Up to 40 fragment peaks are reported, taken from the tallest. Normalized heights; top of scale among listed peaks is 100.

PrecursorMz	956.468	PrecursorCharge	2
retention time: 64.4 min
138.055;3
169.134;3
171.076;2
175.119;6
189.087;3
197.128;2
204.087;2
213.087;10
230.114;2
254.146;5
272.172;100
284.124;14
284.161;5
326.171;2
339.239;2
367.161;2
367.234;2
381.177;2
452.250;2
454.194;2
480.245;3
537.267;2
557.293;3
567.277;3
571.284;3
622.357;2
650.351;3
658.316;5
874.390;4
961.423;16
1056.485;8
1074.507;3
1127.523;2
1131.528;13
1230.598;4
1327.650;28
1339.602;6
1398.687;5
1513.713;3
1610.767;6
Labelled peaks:
y1 +R 175.119
y2 +P 272.172
y5 +PSD 571.284
y6 +S 658.316
y8 +SE 874.390
y9 +S 961.423
y10 +I 1074.507
y11 +G 1131.528
y12 +V 1230.598
y13 +P 1327.650
y14 +A 1398.687
y15 +D 1513.713
y16 +P 1610.767
b2 +TS 189.087
b2-H2O 171.076
b3-H2O 284.161
b6-H2O 567.277
internal-PV-CO 169.134
internal-PV 197.128
internal-PD 213.087
internal-PDA 284.124
internal-LPD 326.171
internal-PVGI 367.234
internal-PDAP 381.177
internal-PDAPV 480.245
internal-PDAPVG 537.267
Peptide call: TSLPDAPVGISSESPSDPR (confident, 99%)
PTMs: none | Monoisotopic mass: 1910.9222 Da | Backbone bonds with an ion: 14 of 18 | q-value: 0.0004 | Observed mass: 1910.921 Da

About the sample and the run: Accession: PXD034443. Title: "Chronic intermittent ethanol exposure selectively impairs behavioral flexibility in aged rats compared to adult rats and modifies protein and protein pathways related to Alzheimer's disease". Species sampled: Rattus norvegicus. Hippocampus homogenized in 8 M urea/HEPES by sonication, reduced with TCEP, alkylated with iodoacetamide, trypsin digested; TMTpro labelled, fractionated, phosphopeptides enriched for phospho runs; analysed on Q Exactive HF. Sample details: material: hippocampus; time: young adult (8 weeks old at start); tmt mix: ethanol gavage and water gavage rats; fraction: 3. Peptides were produced with trypsin as the protease. Spectra were acquired on Q Exactive HF.